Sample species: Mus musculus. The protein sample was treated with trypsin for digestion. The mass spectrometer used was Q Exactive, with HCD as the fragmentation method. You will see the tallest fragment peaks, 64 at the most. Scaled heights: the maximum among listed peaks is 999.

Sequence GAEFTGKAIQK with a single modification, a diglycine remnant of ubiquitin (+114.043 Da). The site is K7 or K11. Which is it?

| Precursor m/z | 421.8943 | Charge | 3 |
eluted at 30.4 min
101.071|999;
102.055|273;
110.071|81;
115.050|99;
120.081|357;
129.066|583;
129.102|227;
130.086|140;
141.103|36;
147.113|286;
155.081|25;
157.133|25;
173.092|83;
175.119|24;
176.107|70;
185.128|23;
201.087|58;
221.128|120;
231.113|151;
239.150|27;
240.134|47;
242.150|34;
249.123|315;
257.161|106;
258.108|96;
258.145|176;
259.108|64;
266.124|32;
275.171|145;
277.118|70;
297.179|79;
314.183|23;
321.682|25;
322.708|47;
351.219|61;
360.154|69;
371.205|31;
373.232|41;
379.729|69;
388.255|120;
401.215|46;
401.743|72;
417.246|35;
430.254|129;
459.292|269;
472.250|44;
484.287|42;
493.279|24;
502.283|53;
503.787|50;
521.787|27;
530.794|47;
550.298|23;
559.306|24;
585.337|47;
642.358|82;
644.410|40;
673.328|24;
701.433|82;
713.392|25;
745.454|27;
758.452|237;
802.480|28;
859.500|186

Modification at K7 explains y1 at 147.113, y2 at 275.171 and y4 at 459.292; modification at K11 does not. The answer is K7, corresponding to GAEFTGK(gg)AIQK.

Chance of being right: 99%
Fragment assignments:
- y1, 147.113
- y2, 275.171
- y3, 388.255
- y4, 459.292
- y5, 701.433
- y5^2, 351.219
- y6, 758.452
- y6^2, 379.729
- y7, 859.500
- y7^2, 430.254
- y8^2, 503.787
- b2, 129.066
- b3, 258.108
- y1-18, 129.102
- y1-17, 130.086
- y2-18, 257.161
- y2-17, 258.145
- y9-18^2, 559.306
- a2, 101.071
- internal AI-28, 157.133
- internal AE-28, 173.092
- internal AI, 185.128
- internal AE, 201.087
- internal FT-28, 221.128
- internal FT-18, 231.113
- internal IQ, 242.150
- internal FT, 249.123
- internal EF-18, 259.108
- internal EF, 277.118
- internal K(gg)A, 314.183
- internal GK(gg)A, 371.205
- internal TGK(gg), 401.215
- internal TGK(gg)A, 472.250
- internal GK(gg)AI, 484.287
- immonium E, 102.055
- immonium F, 120.081